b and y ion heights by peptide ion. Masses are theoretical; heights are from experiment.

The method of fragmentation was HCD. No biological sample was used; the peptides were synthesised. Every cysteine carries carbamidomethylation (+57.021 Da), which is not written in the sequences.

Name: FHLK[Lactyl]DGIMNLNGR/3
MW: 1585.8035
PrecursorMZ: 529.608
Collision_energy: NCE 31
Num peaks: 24
175.119 58 y1
232.140 14 y2
285.135 33 b2
299.671 1 b4 2+
346.183 48 y3
352.679 9 y6 2+
357.184 5 b5 2+
385.695 4 b6 2+
398.219 25 b3
442.237 9 b7 2+
459.267 45 y4
573.310 100 y5
595.303 3 y10 2+
598.335 19 b4
678.342 2 b11 2+
704.351 73 y6
713.362 13 b5
770.383 51 b6
817.435 2 y7
874.456 5 y8
883.467 45 b7
989.483 1 y9
1014.508 1 b8
1128.551 1 b9

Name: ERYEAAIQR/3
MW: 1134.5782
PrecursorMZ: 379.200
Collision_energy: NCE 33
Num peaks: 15
152.092 1 y2 2+
175.119 56 y1
208.634 5 y3 2+
225.111 1 b3 2+
244.153 1 y4 2+
286.151 65 b2
303.178 100 y2
416.262 96 y3
449.214 17 b3
487.299 61 y4
503.775 1 y8 2+
558.336 19 y5
578.257 86 b4
649.294 46 b5
720.331 24 b6

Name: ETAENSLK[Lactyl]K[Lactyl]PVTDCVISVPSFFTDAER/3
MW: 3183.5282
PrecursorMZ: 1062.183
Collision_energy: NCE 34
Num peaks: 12
175.119 20 y1
304.162 5 y2
375.199 12 y3
738.342 6 y6
945.452 8 b8
972.442 6 y8
1069.495 100 y9
1145.568 8 b9
1168.563 7 y10
1255.595 25 y11
1368.679 10 y12
1467.748 3 y13

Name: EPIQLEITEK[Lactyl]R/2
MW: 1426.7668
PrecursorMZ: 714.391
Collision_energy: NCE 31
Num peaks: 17
175.119 100 y1
227.103 18 b2
375.235 31 y2
468.245 10 b4
480.772 4 y7 2+
504.278 26 y3
544.801 2 y8 2+
581.329 7 b5
605.325 57 y4
649.869 5 y10 2+
718.409 41 y5
823.456 3 b7
847.452 79 y6
960.536 69 y7
1053.546 2 b9
1088.595 31 y8
1201.679 14 y9

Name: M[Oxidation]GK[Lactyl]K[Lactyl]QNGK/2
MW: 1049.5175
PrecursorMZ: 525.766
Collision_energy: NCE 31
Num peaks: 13
147.113 40 y1
204.134 83 y2
205.064 24 b2
318.177 47 y3
323.680 8 y5 2+
405.180 24 b3
446.236 8 y4
452.248 3 y7 2+
605.296 10 b4
646.352 100 y5
846.468 8 y6
847.398 5 b6
903.489 47 y7

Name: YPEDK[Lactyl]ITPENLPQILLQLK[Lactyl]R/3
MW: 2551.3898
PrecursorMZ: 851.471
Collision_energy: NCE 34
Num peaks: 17
175.119 25 y1
375.235 12 y2
488.319 8 y3
590.874 14 y9 2+
616.378 23 y4
686.835 10 b11 2+
705.309 8 b5
729.462 49 y5
818.393 21 b6
842.546 45 y6
919.441 24 b7
955.630 33 y7
1083.688 18 y8
1145.536 7 b9
1180.741 100 y9
1259.579 8 b10
1372.663 18 b11

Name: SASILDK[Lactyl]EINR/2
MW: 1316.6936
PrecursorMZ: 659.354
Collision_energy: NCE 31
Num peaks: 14
159.076 71 b2
175.119 47 y1
246.108 36 b3
289.162 16 y2
359.193 5 b4
402.246 21 y3
480.261 10 y7 2+
531.289 29 y4
731.405 39 y5
846.432 85 y6
916.462 1 b8
959.516 100 y7
1072.600 26 y8
1159.632 25 y9

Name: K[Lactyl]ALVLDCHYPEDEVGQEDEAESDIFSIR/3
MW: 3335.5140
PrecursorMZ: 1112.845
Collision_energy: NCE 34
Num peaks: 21
175.119 24 y1
272.160 51 b2
288.203 10 y2
375.235 34 y3
385.245 100 b3
484.313 16 b4
522.303 17 y4
597.397 3 b5
635.388 40 y5
712.424 2 b6
750.414 13 y6
837.446 40 y7
966.489 35 y8
1037.526 41 y9
1166.569 31 y10
1172.577 2 b9
1281.596 40 y11
1410.638 24 y12
1538.697 5 y13
1595.718 34 y14
1798.832 6 b15

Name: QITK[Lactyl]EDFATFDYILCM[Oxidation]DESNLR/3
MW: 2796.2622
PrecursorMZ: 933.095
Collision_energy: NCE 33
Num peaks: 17
175.119 100 y1
242.150 51 b2
272.160 62 b4 2+
288.203 23 y2
343.198 19 b3
402.246 20 y3
489.278 60 y4
618.321 76 y5
672.356 18 b5
733.348 58 y6
787.383 28 b6
880.383 69 y7
934.452 22 b7
1005.489 60 b8
1106.536 30 b9
1153.498 25 y9
1368.632 40 b11